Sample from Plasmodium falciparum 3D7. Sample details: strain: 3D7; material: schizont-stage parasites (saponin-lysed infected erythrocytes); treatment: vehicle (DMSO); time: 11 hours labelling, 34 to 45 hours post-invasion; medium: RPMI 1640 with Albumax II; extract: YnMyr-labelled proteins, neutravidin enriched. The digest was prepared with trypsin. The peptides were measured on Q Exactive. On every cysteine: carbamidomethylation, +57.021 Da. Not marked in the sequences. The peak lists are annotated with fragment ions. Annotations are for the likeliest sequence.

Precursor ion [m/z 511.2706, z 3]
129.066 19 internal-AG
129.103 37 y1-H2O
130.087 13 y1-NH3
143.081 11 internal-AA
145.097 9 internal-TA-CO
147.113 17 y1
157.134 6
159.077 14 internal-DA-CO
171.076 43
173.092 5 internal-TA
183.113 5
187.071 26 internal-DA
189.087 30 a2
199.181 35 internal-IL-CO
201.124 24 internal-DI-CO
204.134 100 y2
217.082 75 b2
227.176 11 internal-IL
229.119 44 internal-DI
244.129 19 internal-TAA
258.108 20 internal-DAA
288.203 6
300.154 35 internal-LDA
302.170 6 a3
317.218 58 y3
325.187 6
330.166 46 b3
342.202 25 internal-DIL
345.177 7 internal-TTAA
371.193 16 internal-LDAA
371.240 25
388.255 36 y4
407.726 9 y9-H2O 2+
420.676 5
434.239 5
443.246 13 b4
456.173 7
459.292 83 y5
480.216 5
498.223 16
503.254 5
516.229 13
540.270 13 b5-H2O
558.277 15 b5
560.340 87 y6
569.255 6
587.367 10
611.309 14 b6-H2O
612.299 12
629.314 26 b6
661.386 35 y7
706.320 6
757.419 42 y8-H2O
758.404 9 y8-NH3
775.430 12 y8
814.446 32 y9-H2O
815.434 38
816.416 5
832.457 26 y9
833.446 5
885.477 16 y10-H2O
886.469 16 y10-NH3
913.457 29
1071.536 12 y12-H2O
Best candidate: TDILDAAGNTTAAIGK [0.99]
Calculated monoisotopic mass: 1530.7890 Da
Explained intensity: 82%
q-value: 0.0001
Organism: Plasmodium falciparum
Neutral mass: 1530.790 Da